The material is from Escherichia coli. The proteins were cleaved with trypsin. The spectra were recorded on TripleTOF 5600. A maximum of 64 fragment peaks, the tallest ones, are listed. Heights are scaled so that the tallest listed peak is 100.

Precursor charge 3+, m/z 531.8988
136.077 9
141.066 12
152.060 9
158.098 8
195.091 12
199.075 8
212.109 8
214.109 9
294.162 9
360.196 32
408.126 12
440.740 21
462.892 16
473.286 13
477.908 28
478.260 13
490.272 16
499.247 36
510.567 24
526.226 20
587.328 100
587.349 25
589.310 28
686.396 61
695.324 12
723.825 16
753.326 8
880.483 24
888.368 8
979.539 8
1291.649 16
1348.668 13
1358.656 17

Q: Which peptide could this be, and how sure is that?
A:
* M(ox)GNS(ph)EVGHVNLGAGR | 99%

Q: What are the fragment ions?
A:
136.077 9 unassigned
141.066 12 b2-64
152.060 9 unassigned
158.098 8 unassigned
195.091 12 unassigned
199.075 8 unassigned
212.109 8 unassigned
214.109 9 unassigned
294.162 9 y6^2+
360.196 32 y4
408.126 12 unassigned
440.740 21 y9^2+
462.892 16 unassigned
473.286 13 y5
477.908 28 unassigned
478.260 13 unassigned
490.272 16 y10^2+
499.247 36 parent-98^3+
510.567 24 parent-64^3+
526.226 20 parent-17^3+
587.328 100 y6
587.349 25 unassigned
589.310 28 y12-98^2+
686.396 61 y7
695.324 12 y13^2+
723.825 16 y14^2+
753.326 8 unassigned
880.483 24 y9
888.368 8 unassigned
979.539 8 y10
1291.649 16 y13-98
1348.668 13 y14-98
1358.656 17 unassigned

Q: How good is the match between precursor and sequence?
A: -1.3 ppm, based on a calculated m/z of 531.8995.

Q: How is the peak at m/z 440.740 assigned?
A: mz=440.740; ion=y9^2+; description=the last 9 residues (GHVNLGAGR), charge 2+

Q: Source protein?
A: 2,3-bisphosphoglycerate-independent phosphoglycerate mutase (gpmI, Q8XDE9), residues 61 to 75.